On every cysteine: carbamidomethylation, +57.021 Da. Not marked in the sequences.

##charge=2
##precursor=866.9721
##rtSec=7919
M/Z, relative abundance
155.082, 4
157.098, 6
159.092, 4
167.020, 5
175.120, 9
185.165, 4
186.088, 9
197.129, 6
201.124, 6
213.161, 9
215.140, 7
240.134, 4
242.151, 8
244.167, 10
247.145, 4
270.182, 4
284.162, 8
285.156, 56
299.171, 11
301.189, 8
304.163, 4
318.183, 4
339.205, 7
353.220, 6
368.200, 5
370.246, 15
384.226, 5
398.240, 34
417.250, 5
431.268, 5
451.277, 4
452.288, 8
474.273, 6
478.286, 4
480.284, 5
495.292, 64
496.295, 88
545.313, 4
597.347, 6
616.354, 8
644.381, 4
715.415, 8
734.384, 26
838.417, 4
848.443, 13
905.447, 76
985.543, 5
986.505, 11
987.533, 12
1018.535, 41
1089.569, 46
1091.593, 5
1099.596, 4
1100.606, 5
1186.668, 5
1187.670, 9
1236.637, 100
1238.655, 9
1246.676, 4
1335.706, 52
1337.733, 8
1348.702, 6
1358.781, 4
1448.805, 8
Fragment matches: y(11) at 1236.637; y(8) at 905.447; b(3) at 285.156; y(12) at 1335.706; y(10) at 1089.569; y(9) at 1018.535; b(4) at 398.240; y(6) at 734.384; a(4) at 370.246; int GQI at 299.171; y(1) at 175.120; int GQ at 186.088; int IV at 213.161; y(13) at 1448.805; int QI at 242.151; b(7) at 715.415; y(4) at 474.273; b(2) at 157.098; b(5)-NH3 at 480.284; int IVFA at 431.268; y(3) at 417.250; b(6) at 644.381; int IV-CO at 185.165; int VF at 247.145; int VFA at 318.183; y(2) at 304.163
Likeliest peptide: VGQIVFAIGNPYGLER 0.99
Modified residues: none | Intensity explained: 60% | Protein's organism: Aquifex aeolicus | Measured neutral mass: 1731.930 Da

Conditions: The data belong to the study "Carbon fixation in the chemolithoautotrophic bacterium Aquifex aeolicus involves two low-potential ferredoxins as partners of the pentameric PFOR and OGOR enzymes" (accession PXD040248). The sample analysed here came from Aquifex aeolicus. The sample: strain: VF5; material: cells; medium: SME mineral medium with thiosulfate under H2/CO2; time: late exponential phase; extract: total protein extract (5% SDS), S-Trap digestion. Proteolysis was carried out with trypsin. Acquired on Q Exactive with HCD.